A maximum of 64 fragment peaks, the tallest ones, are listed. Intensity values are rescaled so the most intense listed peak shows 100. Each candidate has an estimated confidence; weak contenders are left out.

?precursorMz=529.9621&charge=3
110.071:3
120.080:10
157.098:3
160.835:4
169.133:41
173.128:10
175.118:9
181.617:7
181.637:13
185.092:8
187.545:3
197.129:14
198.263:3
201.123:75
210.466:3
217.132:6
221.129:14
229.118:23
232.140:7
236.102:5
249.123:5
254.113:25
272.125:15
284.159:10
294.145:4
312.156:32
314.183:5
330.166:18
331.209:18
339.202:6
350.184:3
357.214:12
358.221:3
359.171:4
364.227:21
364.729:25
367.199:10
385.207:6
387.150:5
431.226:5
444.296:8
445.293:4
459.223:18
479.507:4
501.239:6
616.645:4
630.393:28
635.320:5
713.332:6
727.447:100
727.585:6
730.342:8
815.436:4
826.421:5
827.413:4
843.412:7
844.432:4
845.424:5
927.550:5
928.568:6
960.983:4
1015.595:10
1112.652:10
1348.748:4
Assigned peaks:
mz,ion
120.080,immonium F
157.098,internal VG
169.133,internal PV-CO
175.118,y1
185.092,internal PS
197.129,internal PV
201.123,a2
221.129,internal TF-CO
229.118,b2
232.140,y2
249.123,internal TF
254.113,internal PSS-H2O
272.125,internal PSS
284.159,internal PVS
312.156,b3-H2O
314.183,y3-NH3
330.166,b3
331.209,y3
357.214,internal SLVG
364.227,y7(2+)
385.207,internal PSSI
444.296,y4
459.223,b4-H2O
630.393,y6
727.447,y7
730.342,b7-H2O
What it could be:
* DLTFPSSIPVSLVGR | 99%
Elemental formula: C72H118N18O22 | Theoretical neutral mass: 1586.8668 Da | Error: -1.5 ppm | Intensity explained: 70% | Backbone bonds with an ion: 8 of 14 | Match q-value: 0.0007 | Observed mass: 1586.864 Da | Order not shown by the fragments: D1-L2, F4-I8, V10-S11

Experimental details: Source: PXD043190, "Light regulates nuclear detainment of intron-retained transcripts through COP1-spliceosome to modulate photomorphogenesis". The sample is from Arabidopsis thaliana. Digestion of the proteins employed trypsin. How were the spectra acquired? On Orbitrap Fusion, using HCD.